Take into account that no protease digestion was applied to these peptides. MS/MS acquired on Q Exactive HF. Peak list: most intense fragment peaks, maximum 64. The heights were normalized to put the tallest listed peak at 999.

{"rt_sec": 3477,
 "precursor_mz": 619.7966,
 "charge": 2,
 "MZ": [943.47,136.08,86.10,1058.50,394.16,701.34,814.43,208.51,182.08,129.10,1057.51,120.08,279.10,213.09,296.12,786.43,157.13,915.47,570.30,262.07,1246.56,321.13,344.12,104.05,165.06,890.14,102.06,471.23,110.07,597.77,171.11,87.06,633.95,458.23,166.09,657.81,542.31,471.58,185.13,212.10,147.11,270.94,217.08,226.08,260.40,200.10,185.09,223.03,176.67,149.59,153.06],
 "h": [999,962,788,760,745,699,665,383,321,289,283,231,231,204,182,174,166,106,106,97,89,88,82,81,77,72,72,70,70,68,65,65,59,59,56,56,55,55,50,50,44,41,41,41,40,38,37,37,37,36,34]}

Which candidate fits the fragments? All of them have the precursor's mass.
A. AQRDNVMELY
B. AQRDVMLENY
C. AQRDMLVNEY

B, which is AQRDVMLENY.

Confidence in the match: confident, 99%
Annotated peaks: {"imm L/I": 86.10, "imm N": 87.06, "imm E": 102.06, "imm M": 104.05, "imm Y": 136.08, "y1": 182.08, "b2": 200.10, "y2-NH3": 279.10, "y2": 296.12, "b4": 471.23, "a5": 542.31, "b5": 570.30, "b6": 701.34, "a7": 786.43, "b7": 814.43, "a8": 915.47, "b8": 943.47, "b9": 1057.51}